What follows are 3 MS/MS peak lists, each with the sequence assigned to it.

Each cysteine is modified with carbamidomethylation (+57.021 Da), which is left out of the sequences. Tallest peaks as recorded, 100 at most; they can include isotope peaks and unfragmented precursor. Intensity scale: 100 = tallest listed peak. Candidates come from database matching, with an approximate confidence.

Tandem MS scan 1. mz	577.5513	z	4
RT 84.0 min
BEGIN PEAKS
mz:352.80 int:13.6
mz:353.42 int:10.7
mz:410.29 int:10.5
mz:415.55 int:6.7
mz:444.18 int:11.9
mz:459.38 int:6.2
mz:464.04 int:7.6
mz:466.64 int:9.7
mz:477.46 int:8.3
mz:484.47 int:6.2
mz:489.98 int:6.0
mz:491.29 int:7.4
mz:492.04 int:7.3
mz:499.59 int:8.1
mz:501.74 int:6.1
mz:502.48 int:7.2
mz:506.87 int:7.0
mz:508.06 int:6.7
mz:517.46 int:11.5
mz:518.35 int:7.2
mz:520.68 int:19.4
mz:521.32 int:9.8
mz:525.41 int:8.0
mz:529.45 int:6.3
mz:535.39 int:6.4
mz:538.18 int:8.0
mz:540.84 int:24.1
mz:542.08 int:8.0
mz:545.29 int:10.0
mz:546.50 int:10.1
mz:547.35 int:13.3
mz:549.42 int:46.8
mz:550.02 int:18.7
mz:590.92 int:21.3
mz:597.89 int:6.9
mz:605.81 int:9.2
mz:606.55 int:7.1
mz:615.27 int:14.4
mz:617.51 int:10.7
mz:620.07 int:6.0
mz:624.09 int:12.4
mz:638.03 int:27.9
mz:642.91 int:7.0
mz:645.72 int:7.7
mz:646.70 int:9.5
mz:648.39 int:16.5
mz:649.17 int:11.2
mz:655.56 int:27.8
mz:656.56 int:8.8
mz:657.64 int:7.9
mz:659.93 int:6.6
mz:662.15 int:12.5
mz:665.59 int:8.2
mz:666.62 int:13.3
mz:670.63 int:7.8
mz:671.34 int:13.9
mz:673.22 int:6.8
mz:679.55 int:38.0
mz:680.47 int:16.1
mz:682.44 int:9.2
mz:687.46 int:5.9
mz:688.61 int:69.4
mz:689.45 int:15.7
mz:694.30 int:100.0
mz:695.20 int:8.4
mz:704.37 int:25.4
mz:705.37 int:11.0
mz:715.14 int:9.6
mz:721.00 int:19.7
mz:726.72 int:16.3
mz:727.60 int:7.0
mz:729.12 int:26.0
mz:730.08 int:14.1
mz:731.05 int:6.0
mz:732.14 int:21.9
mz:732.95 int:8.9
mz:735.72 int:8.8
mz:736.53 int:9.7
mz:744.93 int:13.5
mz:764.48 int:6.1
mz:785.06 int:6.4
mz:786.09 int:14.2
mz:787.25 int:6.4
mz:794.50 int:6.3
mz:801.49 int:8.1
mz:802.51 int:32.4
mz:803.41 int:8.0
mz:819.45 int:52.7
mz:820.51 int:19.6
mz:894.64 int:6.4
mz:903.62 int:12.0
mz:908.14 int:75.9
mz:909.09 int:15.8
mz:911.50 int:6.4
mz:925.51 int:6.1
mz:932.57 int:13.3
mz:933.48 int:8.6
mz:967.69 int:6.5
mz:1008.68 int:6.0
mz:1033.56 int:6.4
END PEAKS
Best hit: LNHKPFNFEFTIDSDKVQK
Conf.: 99%
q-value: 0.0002
Explained peaks: y4 (502.48), y9^2 (517.46), y10^2 (590.92), y5 (617.51), b10^2 (638.03), y11^2 (655.56), b11-H2O^2 (679.55), b11^2 (688.61), y17^3 (694.30), y6 (704.37), y6+i (705.37), y12^2 (729.12), b12^2 (744.93), y13^2 (786.09), b13^2 (802.51), y7 (819.45), y7+i (820.51), b15^2 (903.62), y15^2 (908.14), y8 (932.57), y8+i (933.48), b16^2 (967.69), y9 (1033.56)

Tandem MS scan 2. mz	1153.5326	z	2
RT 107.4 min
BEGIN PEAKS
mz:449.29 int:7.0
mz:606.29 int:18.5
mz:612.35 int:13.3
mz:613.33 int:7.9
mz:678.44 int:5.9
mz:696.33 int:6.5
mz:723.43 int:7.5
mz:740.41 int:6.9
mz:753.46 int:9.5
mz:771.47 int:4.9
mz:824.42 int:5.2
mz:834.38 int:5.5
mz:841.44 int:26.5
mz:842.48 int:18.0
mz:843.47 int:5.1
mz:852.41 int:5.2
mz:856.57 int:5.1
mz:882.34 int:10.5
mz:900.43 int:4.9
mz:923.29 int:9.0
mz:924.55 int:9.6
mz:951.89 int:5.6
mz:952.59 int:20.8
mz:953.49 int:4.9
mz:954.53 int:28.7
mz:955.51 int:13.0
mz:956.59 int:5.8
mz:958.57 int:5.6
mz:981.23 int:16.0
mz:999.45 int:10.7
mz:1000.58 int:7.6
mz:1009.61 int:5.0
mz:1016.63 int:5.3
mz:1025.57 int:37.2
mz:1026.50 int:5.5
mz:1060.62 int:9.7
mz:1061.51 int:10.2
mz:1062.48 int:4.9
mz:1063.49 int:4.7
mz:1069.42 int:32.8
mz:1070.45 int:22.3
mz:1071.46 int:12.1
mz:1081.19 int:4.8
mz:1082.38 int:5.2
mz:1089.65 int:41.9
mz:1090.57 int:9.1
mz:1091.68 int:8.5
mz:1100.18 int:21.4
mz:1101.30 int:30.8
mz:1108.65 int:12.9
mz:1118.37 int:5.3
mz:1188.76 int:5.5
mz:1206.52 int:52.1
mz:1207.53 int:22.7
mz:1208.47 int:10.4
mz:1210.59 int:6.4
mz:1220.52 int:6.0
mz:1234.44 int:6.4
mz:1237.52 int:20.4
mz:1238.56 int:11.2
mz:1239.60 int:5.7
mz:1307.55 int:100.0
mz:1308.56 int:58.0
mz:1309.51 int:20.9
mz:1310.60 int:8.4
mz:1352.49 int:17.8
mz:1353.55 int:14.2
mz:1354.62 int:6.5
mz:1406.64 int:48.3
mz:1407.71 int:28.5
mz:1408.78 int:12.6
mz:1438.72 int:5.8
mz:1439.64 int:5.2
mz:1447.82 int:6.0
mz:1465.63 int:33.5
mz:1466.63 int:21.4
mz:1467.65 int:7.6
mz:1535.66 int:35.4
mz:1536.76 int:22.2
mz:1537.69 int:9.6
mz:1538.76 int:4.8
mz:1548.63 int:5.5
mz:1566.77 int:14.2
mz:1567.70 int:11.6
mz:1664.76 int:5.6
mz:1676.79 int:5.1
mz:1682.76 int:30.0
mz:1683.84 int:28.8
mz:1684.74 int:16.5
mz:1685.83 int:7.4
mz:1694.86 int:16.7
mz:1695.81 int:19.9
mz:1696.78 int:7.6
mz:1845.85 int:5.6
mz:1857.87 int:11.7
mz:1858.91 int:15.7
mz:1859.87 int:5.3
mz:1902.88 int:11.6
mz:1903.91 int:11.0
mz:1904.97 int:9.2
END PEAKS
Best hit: GAGAFGYFEVTHDITQYCAAK
Conf.: 99%
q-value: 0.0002
Explained peaks: y4 (449.29), b7-H2O (606.29), y5 (612.35), y6 (740.41), y7-NH3 (824.42), y7 (841.44), y7+i (842.48), b9-H2O (882.34), b9 (900.43), y16^2 (951.89), y8 (954.53), y8+i (955.51), b10 (999.45), b10+i (1000.58), y17^2 (1025.57), y9 (1069.42), y9+i (1070.45), b11-H2O (1082.38), y19^2 (1089.65), y10 (1206.52), y10+i (1207.53), b12-NH3 (1220.52), b12 (1237.52), b12+i (1238.56), y11 (1307.55), y11+i (1308.56), b13 (1352.49), b13+i (1353.55), y12 (1406.64), y12+i (1407.71), b14 (1465.63), b14+i (1466.63), y13 (1535.66), y13+i (1536.76), b15-H2O (1548.63), b15 (1566.77), b15+i (1567.70), y14-H2O (1664.76), b16-H2O (1676.79), y14 (1682.76), y14+i (1683.84), b16 (1694.86), b16+i (1695.81), y15 (1845.85), b17 (1857.87), b17+i (1858.91), y16 (1902.88), y16+i (1903.91)

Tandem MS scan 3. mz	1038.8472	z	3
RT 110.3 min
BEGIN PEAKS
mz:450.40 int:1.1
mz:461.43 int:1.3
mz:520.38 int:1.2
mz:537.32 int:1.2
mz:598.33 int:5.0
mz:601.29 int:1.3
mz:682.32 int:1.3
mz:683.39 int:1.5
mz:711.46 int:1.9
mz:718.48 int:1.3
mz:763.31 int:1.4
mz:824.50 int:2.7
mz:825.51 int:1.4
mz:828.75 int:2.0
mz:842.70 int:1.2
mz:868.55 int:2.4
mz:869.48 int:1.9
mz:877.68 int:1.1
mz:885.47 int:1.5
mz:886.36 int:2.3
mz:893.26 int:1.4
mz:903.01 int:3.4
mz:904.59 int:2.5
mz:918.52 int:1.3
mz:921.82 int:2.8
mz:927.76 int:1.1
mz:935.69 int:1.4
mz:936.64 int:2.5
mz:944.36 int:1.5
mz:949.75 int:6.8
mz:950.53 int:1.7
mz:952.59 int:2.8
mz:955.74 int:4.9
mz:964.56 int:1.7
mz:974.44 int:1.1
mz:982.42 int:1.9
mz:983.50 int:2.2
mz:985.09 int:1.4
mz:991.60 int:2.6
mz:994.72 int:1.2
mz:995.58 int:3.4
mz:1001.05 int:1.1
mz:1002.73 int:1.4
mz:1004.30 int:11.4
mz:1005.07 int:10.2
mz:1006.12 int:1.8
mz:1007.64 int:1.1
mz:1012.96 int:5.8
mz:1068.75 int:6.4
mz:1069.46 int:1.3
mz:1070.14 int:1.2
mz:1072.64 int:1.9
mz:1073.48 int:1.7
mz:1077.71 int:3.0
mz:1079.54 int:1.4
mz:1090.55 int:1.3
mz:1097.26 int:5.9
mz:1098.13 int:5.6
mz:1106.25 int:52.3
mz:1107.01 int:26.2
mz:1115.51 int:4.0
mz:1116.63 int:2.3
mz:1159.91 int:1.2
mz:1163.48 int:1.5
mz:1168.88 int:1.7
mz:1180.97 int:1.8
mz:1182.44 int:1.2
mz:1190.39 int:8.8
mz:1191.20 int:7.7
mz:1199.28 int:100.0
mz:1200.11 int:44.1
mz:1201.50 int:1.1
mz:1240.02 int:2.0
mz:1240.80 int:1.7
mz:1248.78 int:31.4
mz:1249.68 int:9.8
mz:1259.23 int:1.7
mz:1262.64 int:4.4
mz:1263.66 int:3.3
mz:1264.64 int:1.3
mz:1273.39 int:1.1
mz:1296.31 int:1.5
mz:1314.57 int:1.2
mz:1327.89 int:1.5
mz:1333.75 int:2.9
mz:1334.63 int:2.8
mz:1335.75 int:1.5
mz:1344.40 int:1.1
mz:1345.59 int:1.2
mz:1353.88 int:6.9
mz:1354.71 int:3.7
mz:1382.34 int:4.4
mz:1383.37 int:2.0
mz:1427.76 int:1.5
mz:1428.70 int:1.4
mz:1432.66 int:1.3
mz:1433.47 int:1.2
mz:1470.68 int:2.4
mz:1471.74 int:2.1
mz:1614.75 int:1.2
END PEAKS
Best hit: YSTGPIVWGEPGTNGQHAFYQLIHQGTR
Conf.: 99%
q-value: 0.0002
Explained peaks: y5 (598.33), y7 (824.50), y7+i (825.51), y14^2 (828.75), b8-H2O (886.36), y24^3 (903.01), b8 (904.59), y8 (952.59), b19-H2O^2 (991.60), y18-H2O^2 or y18-NH3^2 (1004.30), y18^2 (1012.96), y19^2 (1077.71), y20^2 (1106.25), y9 (1115.51), y9+i (1116.63), y21-H2O^2 or y21-NH3^2 (1190.39), y21^2 (1199.28), y22^2 (1248.78), y10 (1262.64), y10+i (1263.66), y11 (1333.75), y11+i (1334.63), y24^2 (1353.88), y25^2 (1382.34)

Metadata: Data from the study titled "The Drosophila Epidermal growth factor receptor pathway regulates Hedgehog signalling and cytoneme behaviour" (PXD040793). organism=Drosophila melanogaster. The study asks how the EGFR pathway regulates Hedgehog signalling and cytoneme behaviour in Drosophila epithelia, with a focus on the Hh co-receptor Ihog. To find Ihog-binding proteins, larvae expressing Ihog-RFP or RFP alone were lysed, the tagged proteins were pulled down with RFP-Trap beads, and the co-precipitated proteins were identified by LC-MS/MS. Experimental condition: material: whole larvae; genotype: act-Gal4, Gal80ts > UAS-Ihog-RFP; treatment: RFP-Trap pull-down of Ihog-RFP; time: 18 h transgene expression; extract: RFP-Trap immunoprecipitate. Proteolysis: trypsin. Run on LTQ Orbitrap Velos, fragmented with CID. Low-resolution MS/MS; allow 0.5 m/z on fragment masses.